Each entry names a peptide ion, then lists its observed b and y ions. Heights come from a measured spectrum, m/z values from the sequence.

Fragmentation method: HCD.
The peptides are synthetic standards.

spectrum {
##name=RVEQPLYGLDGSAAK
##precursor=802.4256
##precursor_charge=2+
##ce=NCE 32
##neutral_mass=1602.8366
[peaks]
	147.113 [710] = y1+
	218.150 [920] = y2+
	256.177 [60] = b2+
	289.187 [400] = y3+
	376.219 [170] = y4+
	385.219 [390] = b3+
	433.241 [1000] = y5+
	443.743 [80] = b7++
	472.253 [270] = b8++
	513.278 [720] = b4+
	528.795 [180] = b9++
	548.267 [290] = y6+
	586.309 [90] = b10++
	610.331 [40] = b5+
	614.820 [120] = b11++
	658.336 [80] = b12++
	661.352 [60] = y7+
	693.854 [20] = b13++
	718.373 [380] = y8+
	723.415 [750] = b6+
	729.373 [50] = b14++
	881.436 [180] = y9+
	886.478 [750] = b7+
	943.500 [530] = b8+
	994.520 [30] = y10+
	1056.584 [370] = b9+
	1091.573 [250] = y11+
	1171.611 [980] = b10+
	1219.632 [60] = y12+
	1228.632 [170] = b11+
	1315.664 [250] = b12+
	1348.674 [20] = y13+
	1386.701 [410] = b13+
	1447.743 [30] = y14+
	1457.738 [370] = b14+
}

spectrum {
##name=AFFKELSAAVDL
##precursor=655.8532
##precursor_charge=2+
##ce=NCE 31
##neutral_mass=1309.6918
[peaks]
	132.102 [240] = y1+
	219.113 [160] = b2+
	247.129 [1000] = y2+
	346.197 [90] = y3+
	366.181 [50] = b3+
	412.221 [30] = b7++
	417.234 [20] = y4+
	447.740 [70] = b8++
	483.258 [80] = b9++
	488.271 [10] = y5+
	494.276 [30] = b4+
	623.319 [90] = b5+
	736.403 [170] = b6+
	823.435 [90] = b7+
	894.472 [330] = b8+
	945.525 [20] = y9+
	965.509 [480] = b9+
	1064.578 [110] = b10+
	1092.594 [40] = y10+
	1179.604 [60] = b11+
}

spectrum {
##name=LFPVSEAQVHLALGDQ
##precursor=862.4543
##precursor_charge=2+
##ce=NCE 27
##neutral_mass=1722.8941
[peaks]
	147.076 [110] = y1+
	261.160 [120] = b2+
	262.103 [60] = y2+
	319.125 [90] = y3+
	358.213 [50] = b3+
	432.209 [120] = y4+
	457.281 [20] = b4+
	503.246 [50] = y5+
	616.330 [30] = y6+
	646.854 [10] = b12++
	673.356 [10] = b6+
	732.378 [1000] = y14++
	744.393 [10] = b7+
	753.389 [100] = y7+
	805.912 [70] = y15++
	852.457 [40] = y8+
	971.520 [10] = b9+
	980.516 [50] = y9+
	1051.553 [80] = y10+
	1108.579 [10] = b10+
	1180.596 [50] = y11+
	1221.663 [20] = b11+
	1267.628 [230] = y12+
	1292.700 [50] = b12+
	1366.696 [40] = y13+
	1405.784 [40] = b13+
	1463.749 [180] = y14+
	1577.832 [10] = b15+
}

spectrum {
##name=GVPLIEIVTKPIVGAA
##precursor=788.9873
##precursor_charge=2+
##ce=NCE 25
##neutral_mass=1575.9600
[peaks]
	157.097 [30] = b2+
	161.092 [70] = y2+
	218.114 [130] = y3+
	254.150 [100] = b3+
	317.182 [160] = y4+
	367.234 [200] = b4+
	430.266 [10] = y5+
	480.318 [310] = b5+
	525.832 [30] = b10++
	527.319 [280] = y6+
	574.358 [20] = b11++
	605.874 [10] = y12++
	609.361 [200] = b6+
	630.900 [70] = b12++
	655.414 [280] = y7+
	680.434 [30] = b13++
	708.945 [40] = b14++
	710.942 [1000] = y14++
	722.445 [260] = b7+
	744.463 [30] = b15++
	756.461 [340] = y8+
	821.513 [170] = b8+
	855.530 [370] = y9+
	922.561 [100] = b9+
	968.614 [210] = y10+
	1050.656 [60] = b10+
	1097.656 [340] = y11+
	1210.741 [130] = y12+
	1260.793 [90] = b12+
	1323.825 [20] = y13+
	1359.861 [80] = b13+
	1416.882 [10] = b14+
	1420.877 [20] = y14+
}

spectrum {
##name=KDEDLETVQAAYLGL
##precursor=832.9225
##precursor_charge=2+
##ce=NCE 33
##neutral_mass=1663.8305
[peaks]
	132.102 [380] = y1+
	189.123 [760] = y2+
	244.129 [150] = b2+
	302.207 [640] = y3+
	373.172 [190] = b3+
	416.190 [180] = b7++
	465.724 [300] = b8++
	488.199 [230] = b4+
	529.754 [670] = b9++
	565.272 [1000] = b10++
	600.791 [200] = b11++
	601.283 [480] = b5+
	730.325 [440] = b6+
	735.404 [40] = y7+
	767.375 [50] = b14++
	831.373 [470] = b7+
	930.441 [630] = b8+
	1058.500 [360] = b9+
	1129.537 [310] = b10+
	1200.574 [820] = b11+
	1363.638 [260] = b12+
}